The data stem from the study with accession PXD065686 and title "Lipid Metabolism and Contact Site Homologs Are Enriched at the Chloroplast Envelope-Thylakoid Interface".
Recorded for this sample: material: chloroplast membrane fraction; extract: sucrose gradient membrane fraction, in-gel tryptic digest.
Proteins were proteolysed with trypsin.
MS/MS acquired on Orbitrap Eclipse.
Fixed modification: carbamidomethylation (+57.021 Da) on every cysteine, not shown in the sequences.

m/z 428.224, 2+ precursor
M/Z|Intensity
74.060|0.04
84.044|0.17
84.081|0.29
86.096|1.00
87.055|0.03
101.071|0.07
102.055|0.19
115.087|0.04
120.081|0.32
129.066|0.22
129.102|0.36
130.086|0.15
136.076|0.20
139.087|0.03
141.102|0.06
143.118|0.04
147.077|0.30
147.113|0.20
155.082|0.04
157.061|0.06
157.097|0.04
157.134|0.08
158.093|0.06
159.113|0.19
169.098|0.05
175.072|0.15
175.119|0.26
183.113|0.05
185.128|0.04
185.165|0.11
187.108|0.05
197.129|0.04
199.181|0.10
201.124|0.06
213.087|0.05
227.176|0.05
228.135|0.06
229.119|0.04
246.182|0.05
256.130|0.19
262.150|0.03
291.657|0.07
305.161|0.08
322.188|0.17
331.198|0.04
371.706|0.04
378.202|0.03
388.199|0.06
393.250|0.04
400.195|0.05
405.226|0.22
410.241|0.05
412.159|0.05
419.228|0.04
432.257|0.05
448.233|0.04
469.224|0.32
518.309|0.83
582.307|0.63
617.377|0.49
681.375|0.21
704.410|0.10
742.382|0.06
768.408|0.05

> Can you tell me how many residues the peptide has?
Residues: 7.

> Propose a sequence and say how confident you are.
SSVLM(ox)FR, probability 99%

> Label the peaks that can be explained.
immonium L/I 86.096; immonium F 120.081; a2 147.077; b2-H2O 157.061; y1-NH3 158.093; int SV-CO 159.113; int SV-H2O 169.098; b2 175.072; y1 175.119; int SV 187.108; b3-H2O 256.130; y4++ 291.657; y2-NH3 305.161; y2 322.188; y3-CH4SO 405.226; y3 469.224; y4-CH4SO 518.309; y4 582.307; y5-CH4SO 617.377; y5 681.375; y6-CH4SO 704.410; y6 768.408

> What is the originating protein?
Outer envelope pore protein 37, chloroplastic (OEP37, Q4LDF9, Pisum sativum), residues 316 to 322.